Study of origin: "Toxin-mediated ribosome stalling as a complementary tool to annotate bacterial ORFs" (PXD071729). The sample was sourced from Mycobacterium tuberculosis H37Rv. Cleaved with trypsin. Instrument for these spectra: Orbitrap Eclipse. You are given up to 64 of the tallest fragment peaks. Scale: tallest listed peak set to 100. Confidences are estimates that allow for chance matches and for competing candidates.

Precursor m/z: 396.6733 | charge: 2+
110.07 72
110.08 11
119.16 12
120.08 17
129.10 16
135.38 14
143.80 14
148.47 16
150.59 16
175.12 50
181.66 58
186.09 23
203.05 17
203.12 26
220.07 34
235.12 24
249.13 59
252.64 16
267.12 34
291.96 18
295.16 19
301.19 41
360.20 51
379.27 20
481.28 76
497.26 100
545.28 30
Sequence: C[Carbamidomethyl]SPM[Oxidation]GPK
How sure: 0.90
Alternatives: none in contention
Formula: C31H53N9O11S2
Theoretical neutral mass: 791.3306 Da
Explained intensity: 22%
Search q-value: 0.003
From protein: Protein Rv3753c (Rv3753c, O69720)
Taxon: Mycobacterium tuberculosis
Precursor neutral mass: 791.332 Da
Peak identities:
- 129.10: y1-H2O
- 220.07: a2
- 301.19: y3
- 481.28: y5-CH4SO
- 545.28: y5